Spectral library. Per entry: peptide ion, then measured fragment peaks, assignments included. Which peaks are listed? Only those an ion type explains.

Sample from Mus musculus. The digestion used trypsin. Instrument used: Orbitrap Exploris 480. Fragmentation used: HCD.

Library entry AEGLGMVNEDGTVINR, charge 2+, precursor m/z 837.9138
m/z: 173.092 Int.: 0.081 [a2]
m/z: 175.119 Int.: 0.107 [y1]
m/z: 201.088 Int.: 0.184 [b2]
m/z: 201.123 Int.: 0.067 [TV internal]
m/z: 228.134 Int.: 0.084 [IN internal]
m/z: 258.109 Int.: 0.453 [b3]
m/z: 289.163 Int.: 0.172 [y2]
m/z: 371.194 Int.: 0.062 [b4]
m/z: 402.247 Int.: 0.132 [y3]
m/z: 428.215 Int.: 0.066 [b5]
m/z: 501.313 Int.: 0.096 [y4]
m/z: 559.261 Int.: 0.257 [b6]
m/z: 630.328 Int.: 0.067 [a7]
m/z: 658.319 Int.: 0.071 [b7]
m/z: 659.385 Int.: 0.270 [y6]
m/z: 774.412 Int.: 0.248 [y7]
m/z: 828.905 Int.: 0.157 [prec-H2O++]
m/z: 903.455 Int.: 0.231 [y8]
m/z: 1000.477 Int.: 0.090 [y9-NH3]
m/z: 1017.496 Int.: 1.000 [y9]
m/z: 1116.558 Int.: 0.703 [y10]
m/z: 1247.604 Int.: 0.226 [y11]
m/z: 1287.601 Int.: 0.060 [y12-NH3]
m/z: 1304.627 Int.: 0.656 [y12]
Conf.: 0.99